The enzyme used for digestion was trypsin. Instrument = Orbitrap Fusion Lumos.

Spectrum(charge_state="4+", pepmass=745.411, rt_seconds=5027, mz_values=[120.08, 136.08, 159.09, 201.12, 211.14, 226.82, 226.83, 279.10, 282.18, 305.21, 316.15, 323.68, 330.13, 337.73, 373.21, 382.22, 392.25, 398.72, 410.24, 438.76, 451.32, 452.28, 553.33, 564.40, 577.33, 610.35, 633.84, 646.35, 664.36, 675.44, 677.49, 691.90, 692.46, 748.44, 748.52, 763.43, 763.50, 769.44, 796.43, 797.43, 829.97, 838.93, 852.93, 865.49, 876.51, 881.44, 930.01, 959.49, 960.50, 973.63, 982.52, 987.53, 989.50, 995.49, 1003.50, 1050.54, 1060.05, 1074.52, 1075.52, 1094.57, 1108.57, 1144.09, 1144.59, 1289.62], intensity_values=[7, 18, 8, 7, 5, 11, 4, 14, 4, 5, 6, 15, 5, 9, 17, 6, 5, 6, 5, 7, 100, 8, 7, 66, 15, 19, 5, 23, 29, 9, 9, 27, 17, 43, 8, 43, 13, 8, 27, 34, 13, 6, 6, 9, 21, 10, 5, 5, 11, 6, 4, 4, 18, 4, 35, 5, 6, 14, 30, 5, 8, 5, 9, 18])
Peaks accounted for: {"y1 +K[+304.2071]": 451.32, "y2 +L": 564.40, "y3 +Q": 692.46, "y4 +A": 763.50, "y6 +PL": 973.63, "b1 +[+304.2071]-S": 392.25, "b3 +GQ": 577.33, "b4 +S": 664.36, "b5 +V": 763.43, "b6 +I": 876.51, "b13^2": 852.93, "b14^2 +G": 881.44, "b16^2 +PF": 1003.50, "b18^2 +PL": 1108.57, "b19^2 +A": 1144.09, "y3-NH3": 675.44, "b4-H2O": 646.35, "int(PL)": 211.14, "int(PLA)": 282.18, "int(ESV)": 316.15, "int(PLAQ)": 410.24, "F immonium": 120.08, "cleaved tag": 305.21, "b19^2 iso1": 1144.59}
Rank 1: [+304.2071]-SGQSVIFNESVDHGPFPLAQLK[+304.2071]
Assignment confidence: 99%
PTMs: a TMTpro tag on the N-terminus and a TMTpro tag on K22
Molecular formula: C123[13C]14H214N30[15N]4O39
Explained intensity: 49%
Bonds covered: 12 of 21